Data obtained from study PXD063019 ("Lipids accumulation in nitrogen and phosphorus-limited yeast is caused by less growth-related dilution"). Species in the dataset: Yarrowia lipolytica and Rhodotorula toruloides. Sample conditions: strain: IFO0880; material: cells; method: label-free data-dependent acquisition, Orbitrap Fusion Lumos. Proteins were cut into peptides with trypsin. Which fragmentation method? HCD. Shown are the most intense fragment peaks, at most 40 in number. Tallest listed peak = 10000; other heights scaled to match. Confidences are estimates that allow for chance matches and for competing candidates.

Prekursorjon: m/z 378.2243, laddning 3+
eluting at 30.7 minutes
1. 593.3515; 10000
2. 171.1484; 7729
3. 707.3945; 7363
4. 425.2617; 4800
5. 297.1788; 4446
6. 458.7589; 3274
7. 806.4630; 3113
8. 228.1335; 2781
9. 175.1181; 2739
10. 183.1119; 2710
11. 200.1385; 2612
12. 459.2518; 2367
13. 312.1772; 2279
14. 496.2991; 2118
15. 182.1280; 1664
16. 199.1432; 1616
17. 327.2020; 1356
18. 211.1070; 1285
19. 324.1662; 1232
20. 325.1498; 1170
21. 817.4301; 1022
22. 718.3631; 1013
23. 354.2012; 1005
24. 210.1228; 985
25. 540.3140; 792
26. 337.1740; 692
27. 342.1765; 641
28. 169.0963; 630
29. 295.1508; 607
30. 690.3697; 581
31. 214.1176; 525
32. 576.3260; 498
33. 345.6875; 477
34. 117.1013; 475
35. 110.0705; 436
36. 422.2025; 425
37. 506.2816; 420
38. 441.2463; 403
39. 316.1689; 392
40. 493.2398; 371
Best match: VVQVNPALHR
Probability correct: 99%
Not ruled out: n/a
Calculated mass: 1131.6513 Da; Mass error: -0.2 ppm; Explained intensity: 78%; Observed mass: 1131.651 Da; Residues the ladder does not order: none
Fragment matches: 175.12: y1, 312.18: y2, 425.26: y3, 496.30: y4, 593.35: y5, 297.18: y5²⁺, 707.39: y6, 354.20: y6²⁺, 806.46: y7, 199.14: b2, 327.20: b3, 540.31: b5, 295.15: y2-NH3, 576.33: y5-NH3, 690.37: y6-NH3, 345.69: y6-NH3²⁺, 459.25: y8-NH3²⁺, 171.15: a2, 169.10: internal PA, 200.14: internal VQ-CO, 214.12: internal VN, 228.13: internal VQ, 342.18: internal QVN, 441.25: internal VQVN, 110.07: imm(H)